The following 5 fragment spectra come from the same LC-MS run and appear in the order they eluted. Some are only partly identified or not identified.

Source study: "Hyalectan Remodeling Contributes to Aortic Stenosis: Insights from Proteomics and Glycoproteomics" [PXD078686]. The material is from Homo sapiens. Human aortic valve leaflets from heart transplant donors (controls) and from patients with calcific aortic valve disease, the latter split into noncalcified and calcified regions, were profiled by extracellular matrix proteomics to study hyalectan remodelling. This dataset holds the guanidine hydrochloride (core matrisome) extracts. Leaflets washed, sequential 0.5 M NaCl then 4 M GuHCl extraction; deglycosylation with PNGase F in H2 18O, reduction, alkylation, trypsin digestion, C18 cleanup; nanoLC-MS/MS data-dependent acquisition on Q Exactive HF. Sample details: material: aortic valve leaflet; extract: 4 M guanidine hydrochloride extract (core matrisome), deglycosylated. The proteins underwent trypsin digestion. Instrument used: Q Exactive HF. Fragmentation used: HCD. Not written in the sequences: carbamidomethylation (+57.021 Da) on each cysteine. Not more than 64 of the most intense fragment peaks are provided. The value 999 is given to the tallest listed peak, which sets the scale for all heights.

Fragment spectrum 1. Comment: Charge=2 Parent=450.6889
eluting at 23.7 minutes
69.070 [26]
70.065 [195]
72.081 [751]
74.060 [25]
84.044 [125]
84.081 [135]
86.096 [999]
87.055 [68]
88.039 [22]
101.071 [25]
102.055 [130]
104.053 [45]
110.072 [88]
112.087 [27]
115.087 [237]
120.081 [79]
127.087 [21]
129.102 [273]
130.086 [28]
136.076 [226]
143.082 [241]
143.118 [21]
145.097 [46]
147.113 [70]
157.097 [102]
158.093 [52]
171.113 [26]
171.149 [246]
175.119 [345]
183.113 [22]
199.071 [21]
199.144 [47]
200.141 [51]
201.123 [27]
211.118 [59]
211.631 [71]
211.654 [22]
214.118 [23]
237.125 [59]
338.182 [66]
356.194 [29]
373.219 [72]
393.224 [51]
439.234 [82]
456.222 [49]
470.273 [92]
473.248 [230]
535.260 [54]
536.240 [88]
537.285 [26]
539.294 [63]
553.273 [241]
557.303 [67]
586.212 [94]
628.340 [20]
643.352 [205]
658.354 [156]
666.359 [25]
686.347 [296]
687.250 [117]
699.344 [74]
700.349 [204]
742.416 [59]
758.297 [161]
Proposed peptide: unassigned

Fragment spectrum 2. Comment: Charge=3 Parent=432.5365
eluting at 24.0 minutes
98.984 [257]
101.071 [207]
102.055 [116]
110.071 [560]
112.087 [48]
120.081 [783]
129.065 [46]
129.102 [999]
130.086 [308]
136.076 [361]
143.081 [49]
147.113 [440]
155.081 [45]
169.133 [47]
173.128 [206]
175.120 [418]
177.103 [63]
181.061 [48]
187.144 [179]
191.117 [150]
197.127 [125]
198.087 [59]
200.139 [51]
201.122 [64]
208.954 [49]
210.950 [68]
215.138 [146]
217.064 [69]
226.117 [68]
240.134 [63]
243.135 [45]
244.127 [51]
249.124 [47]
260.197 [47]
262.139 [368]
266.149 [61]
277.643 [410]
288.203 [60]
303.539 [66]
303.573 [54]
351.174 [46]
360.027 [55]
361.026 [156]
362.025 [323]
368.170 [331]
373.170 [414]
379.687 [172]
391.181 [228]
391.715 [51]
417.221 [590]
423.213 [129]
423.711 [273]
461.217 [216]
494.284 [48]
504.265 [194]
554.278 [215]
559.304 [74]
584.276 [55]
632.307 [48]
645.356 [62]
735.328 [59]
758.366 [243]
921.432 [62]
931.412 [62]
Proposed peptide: M[Oxidation]NLYGFHGGQR
Estimated confidence: 99%
Modified residues: oxidation on M1; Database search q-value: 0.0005; Residues whose order the peaks leave open: M1-L3, G8-Q10
Ions assigned: 101.07 = immonium Q | 110.07 = immonium H | 112.09 = immonium R-NH3 | 120.08 = immonium F | 136.08 = immonium Y | 175.12 = y1 | 198.09 = b2-CH4SO | 277.64 = y5 2+ | 351.17 = y6 2+ | 379.69 = y7 2+ | 417.22 = y4 | 461.22 = y8 2+ | 554.28 = y5 | 758.37 = y7 | 921.43 = y8

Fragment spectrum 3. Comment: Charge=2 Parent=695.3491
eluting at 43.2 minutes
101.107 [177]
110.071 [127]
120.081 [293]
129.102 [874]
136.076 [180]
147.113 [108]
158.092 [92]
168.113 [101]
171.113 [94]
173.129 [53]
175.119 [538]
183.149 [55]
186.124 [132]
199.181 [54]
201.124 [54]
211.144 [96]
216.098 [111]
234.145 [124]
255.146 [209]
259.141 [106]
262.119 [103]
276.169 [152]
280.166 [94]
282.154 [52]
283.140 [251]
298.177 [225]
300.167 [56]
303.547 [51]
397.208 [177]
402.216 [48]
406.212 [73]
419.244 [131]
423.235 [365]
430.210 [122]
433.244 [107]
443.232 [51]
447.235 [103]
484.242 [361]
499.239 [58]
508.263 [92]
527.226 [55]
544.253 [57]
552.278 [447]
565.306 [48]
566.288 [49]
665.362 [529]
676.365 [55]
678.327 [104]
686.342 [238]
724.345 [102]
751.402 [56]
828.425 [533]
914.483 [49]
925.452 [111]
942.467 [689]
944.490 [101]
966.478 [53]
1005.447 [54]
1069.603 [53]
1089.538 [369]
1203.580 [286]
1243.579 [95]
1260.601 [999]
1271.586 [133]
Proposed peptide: not identified

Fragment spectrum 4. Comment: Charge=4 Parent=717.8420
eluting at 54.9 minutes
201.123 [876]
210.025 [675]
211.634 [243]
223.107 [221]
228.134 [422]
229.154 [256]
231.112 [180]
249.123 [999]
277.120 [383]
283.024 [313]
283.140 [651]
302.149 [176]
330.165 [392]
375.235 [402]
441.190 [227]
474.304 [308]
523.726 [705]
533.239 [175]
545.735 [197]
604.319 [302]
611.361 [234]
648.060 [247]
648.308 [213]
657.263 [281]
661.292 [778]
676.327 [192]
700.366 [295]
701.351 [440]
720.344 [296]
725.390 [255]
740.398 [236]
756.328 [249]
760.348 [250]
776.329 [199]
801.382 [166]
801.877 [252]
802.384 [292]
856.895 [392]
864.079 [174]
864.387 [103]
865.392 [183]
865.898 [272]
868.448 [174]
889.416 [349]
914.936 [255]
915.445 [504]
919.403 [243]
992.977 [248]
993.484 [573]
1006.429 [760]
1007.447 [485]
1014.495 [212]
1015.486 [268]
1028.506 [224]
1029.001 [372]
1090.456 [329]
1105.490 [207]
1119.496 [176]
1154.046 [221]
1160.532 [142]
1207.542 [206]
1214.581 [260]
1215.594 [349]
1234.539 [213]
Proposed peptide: unidentified

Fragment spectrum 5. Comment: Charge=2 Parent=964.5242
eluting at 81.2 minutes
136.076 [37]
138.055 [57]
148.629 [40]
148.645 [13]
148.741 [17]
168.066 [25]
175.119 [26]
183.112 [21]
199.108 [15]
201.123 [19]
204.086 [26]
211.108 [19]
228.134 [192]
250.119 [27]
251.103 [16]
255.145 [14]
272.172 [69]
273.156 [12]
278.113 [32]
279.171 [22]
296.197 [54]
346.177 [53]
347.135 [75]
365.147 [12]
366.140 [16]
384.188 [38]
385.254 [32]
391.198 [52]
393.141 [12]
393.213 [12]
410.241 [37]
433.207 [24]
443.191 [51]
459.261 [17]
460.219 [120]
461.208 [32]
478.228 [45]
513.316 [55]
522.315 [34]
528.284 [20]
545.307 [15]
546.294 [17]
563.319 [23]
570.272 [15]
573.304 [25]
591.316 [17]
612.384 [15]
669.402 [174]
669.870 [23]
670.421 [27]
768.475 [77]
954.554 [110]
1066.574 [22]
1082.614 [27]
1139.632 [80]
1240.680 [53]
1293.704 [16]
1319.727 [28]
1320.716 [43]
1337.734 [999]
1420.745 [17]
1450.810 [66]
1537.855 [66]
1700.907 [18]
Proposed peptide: LNYSLPTGQWVGVQLPR
Estimated confidence: 99%
Modified residues: none; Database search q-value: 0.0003; Residues whose order the peaks leave open: L1-N2
Ions assigned: 136.08 = immonium Y | 175.12 = y1 | 183.11 = internal SL-H2O | 199.11 = internal PT | 201.12 = internal SL | 211.11 = b2-NH3 | 228.13 = b2 | 250.12 = internal NY-CO | 251.10 = internal YS | 255.15 = y2-NH3 | 272.17 = y2 | 278.11 = internal NY | 347.14 = internal NYS-H2O | 365.15 = internal NYS | 384.19 = internal PTGQ | 385.25 = y3 | 391.20 = b3 | 460.22 = b4-H2O | 461.21 = b4-NH3 | 478.23 = b4 | 513.32 = y4 | 563.32 = a5 | 570.27 = internal PTGQW | 573.30 = b5-H2O | 591.32 = b5 | 612.38 = y5 | 669.40 = y6 | 768.48 = y7 | 954.55 = y8 | 1082.61 = y9 | 1139.63 = y10 | 1240.68 = y11 | 1319.73 = y12-H2O | 1320.72 = y12-NH3 | 1337.73 = y12 | 1450.81 = y13 | 1537.86 = y14 | 1700.91 = y15